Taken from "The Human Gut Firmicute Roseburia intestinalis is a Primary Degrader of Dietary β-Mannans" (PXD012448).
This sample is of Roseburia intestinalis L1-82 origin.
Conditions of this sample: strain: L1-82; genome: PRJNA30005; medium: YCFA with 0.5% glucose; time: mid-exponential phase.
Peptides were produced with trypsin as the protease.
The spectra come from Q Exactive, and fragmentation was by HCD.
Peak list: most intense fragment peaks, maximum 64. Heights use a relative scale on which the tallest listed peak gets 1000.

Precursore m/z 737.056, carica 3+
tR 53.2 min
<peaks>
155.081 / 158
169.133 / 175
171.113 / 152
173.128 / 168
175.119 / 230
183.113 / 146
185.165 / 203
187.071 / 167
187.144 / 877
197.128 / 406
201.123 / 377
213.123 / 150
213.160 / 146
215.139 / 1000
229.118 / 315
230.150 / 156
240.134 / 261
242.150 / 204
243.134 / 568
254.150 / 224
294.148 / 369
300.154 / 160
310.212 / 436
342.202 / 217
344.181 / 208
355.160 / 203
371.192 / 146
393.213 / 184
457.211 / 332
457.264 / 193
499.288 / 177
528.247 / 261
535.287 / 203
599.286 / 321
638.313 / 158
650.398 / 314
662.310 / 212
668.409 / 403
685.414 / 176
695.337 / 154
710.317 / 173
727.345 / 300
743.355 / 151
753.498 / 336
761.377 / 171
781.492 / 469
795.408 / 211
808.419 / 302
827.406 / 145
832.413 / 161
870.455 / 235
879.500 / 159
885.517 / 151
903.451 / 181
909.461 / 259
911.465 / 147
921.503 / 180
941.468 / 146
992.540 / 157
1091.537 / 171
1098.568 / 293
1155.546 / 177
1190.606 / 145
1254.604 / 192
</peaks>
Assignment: LTIEVAAEKVEDAIQAAYM(+15.99)K (confidence 0.99)
PTMs: oxidation on M19; Elemental formula: C97H161N23O33S; Theoretical neutral mass: 2208.1348 Da; Intensity explained: 49%; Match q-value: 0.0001; Order not shown by the fragments: L1-T2, A6-K9, E11-D12, A13-I14, M19-K20
Assigned peaks:
<peaks>
155.081 / 158 ?
169.133 / 175 ?
171.113 / 152 ?
173.128 / 168 ?
175.119 / 230 ?
183.113 / 146 ?
185.165 / 203 ?
187.071 / 167 ?
187.144 / 877 a2
197.128 / 406 b2-H2O
201.123 / 377 ?
213.123 / 150 ?
213.160 / 146 ?
215.139 / 1000 b2
229.118 / 315 ?
230.150 / 156 y2-CH4SO
240.134 / 261 ?
242.150 / 204 int(VAA)
243.134 / 568 ?
254.150 / 224 ?
294.148 / 369 y2
300.154 / 160 int(EVA)
310.212 / 436 b3-H2O
342.202 / 217 int(IEV)
344.181 / 208 int(TIE)
355.160 / 203 ?
371.192 / 146 int(EVAA)
393.213 / 184 y3-CH4SO
457.211 / 332 y3
457.264 / 193 b4
499.288 / 177 ?
528.247 / 261 y4
535.287 / 203 y5-CH4SO
599.286 / 321 y5
638.313 / 158 ?
650.398 / 314 ?
662.310 / 212 ?
668.409 / 403 ?
685.414 / 176 ?
695.337 / 154 ?
710.317 / 173 y6-NH3
727.345 / 300 y6
743.355 / 151 ?
753.498 / 336 ?
761.377 / 171 ?
781.492 / 469 ?
795.408 / 211 y15-CH4SO++
808.419 / 302 ?
827.406 / 145 y15++
832.413 / 161 ?
870.455 / 235 ?
879.500 / 159 ?
885.517 / 151 ?
903.451 / 181 ?
909.461 / 259 y17-CH4SO++
911.465 / 147 y8
921.503 / 180 ?
941.468 / 146 y17++
992.540 / 157 ?
1091.537 / 171 y10-CH4SO
1098.568 / 293 ?
1155.546 / 177 y10
1190.606 / 145 y11-CH4SO
1254.604 / 192 y11
</peaks>